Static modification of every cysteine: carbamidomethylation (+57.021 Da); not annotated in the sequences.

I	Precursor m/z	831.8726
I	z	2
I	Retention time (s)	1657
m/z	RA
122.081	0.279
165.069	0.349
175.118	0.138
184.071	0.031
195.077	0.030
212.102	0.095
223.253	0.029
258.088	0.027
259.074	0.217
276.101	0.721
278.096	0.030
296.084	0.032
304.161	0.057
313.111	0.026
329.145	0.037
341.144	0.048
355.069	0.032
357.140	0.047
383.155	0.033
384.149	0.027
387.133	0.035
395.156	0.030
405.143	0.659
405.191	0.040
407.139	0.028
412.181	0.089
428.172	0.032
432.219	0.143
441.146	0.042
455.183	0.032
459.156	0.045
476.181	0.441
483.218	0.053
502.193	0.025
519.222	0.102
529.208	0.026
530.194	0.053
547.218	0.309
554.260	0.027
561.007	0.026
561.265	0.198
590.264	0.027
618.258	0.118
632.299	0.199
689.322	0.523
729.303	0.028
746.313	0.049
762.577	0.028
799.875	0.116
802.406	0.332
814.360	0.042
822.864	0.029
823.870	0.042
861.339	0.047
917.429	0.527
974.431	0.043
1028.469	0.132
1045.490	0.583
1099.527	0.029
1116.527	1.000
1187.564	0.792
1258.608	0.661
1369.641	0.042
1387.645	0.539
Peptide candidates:
1) M[Oxidation]QEAAAQDLGAEQER, probability 0.99
Modifications: oxidation on M1
Molecular formula: C65H107N21O28S
Precursor mass error: -0.5 ppm
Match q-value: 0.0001
Protein match: ATP synthase subunit b (atpF, P27181)
Precursor neutral mass: 1661.731 Da
Order taken from the database: M1-Q2
Ions assigned: y1 +R at 175.118 | y2 +E at 304.161 | y3 +Q at 432.219 | y4 +E at 561.265 | y5 +A at 632.299 | y6 +G at 689.322 | y7 +L at 802.406 | y8 +D at 917.429 | y9 +Q at 1045.490 | y10 +A at 1116.527 | y11 +A at 1187.564 | y12 +A at 1258.608 | y13 +E at 1387.645 | b2 +M[Oxidation]Q at 276.101 | b3 +E at 405.143 | b4 +A at 476.181 | b5 +A at 547.218 | b6 +A at 618.258 | b7 +Q at 746.313 | b8 +D at 861.339 | b9 +L at 974.431 | y9-NH3 at 1028.469 | y13-H2O at 1369.641 | b2-CH4SO at 212.102 | b2-H2O at 258.088 | b2-NH3 at 259.074 | b3-CH4SO at 341.144 | b3-H2O at 387.133 | b4-CH4SO at 412.181 | b4-NH3 at 459.156 | b5-CH4SO at 483.218 | b5-H2O at 529.208 | b5-NH3 at 530.194 | b6-CH4SO at 554.260 | a5 at 519.222 | precursor-CH4SO 2+ at 799.875 | precursor-H2O 2+ at 822.864 | internal QEA at 329.145

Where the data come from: The sample originates from Synechocystis sp. PCC 6803 substr. GT-S. Conditions of this sample: treatment: BS3 chemical cross-linking. The peptides result from digestion with trypsin. Analysis was carried out on Q Exactive HF.